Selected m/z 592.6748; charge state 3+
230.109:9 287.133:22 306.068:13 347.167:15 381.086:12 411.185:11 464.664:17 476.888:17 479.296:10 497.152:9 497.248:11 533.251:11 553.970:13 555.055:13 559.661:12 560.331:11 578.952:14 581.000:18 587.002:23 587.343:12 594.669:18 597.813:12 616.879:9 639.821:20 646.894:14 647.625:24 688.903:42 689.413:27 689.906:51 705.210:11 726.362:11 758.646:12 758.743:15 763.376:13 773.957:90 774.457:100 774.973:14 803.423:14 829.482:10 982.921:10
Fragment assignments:
y_10++	560.331
y_11++ +L	616.879
y_13++ +SG	688.903
y_15++ +GL	773.957
b_3 +TQG	287.133
y_16-NH3++	829.482
parent-NH3+++	587.002
y_15++ isotope	774.457
Possible sequences:
1. TQGLSGLYRGLGATLLR	highly likely, 90%
Mods: none; Elemental formula: C78H134N24O23; Intensity explained: 39%; Bond coverage: 5 of 16; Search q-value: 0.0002; Precursor neutral mass: 1775.003 Da

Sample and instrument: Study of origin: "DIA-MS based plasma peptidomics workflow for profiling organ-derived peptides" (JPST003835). The sample was sourced from Mus musculus. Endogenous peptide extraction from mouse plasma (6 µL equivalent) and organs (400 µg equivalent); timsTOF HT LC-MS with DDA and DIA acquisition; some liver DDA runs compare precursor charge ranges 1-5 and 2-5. The sample: material: cerebellum; extract: endogenous peptide extract. The spectra come from peptides that were not subjected to protease digestion. Recorded on timsTOF HT.